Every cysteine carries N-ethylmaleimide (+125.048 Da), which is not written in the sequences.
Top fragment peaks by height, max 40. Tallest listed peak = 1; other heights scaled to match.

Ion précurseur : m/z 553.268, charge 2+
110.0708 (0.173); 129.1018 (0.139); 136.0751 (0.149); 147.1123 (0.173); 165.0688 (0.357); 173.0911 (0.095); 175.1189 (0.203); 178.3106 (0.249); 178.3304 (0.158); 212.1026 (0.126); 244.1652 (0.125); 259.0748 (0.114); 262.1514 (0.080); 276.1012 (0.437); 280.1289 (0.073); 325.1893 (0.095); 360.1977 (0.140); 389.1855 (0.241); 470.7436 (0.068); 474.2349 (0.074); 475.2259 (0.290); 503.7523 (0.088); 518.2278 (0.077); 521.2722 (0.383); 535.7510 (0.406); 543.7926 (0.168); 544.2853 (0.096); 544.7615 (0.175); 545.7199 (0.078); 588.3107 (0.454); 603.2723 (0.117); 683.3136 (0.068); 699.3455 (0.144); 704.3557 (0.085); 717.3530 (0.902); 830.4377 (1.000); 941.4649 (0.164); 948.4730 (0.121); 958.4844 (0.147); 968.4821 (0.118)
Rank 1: M(+15.99)QLELDNAR
Conf.: very strong
PTMs: oxidation on M1
Calculated monoisotopic mass: 1104.5234 Da
Explained intensity: 60%
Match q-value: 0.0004
Observed mass: 1104.521 Da
Peak assignments:
175.1189,y1
212.1026,b2-CH4SO
259.0748,b2-NH3
276.1012,b2
325.1893,b3-CH4SO
360.1977,y3
389.1855,b3
470.7436,y8-H2O++
475.2259,y4
518.2278,b4
521.2722,p-CH4SO++
544.7615,p-NH3++
588.3107,y5
699.3455,y6-H2O
717.3530,y6
830.4377,y7
941.4649,y8-NH3

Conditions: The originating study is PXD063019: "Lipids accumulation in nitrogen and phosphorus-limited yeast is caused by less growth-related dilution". The study covers Yarrowia lipolytica and Rhodotorula toruloides. Conditions of this sample: strain: IFO0880; material: cells; method: label-free data-dependent acquisition, Orbitrap Fusion Lumos. The protease here was trypsin. The fragmentation method was HCD.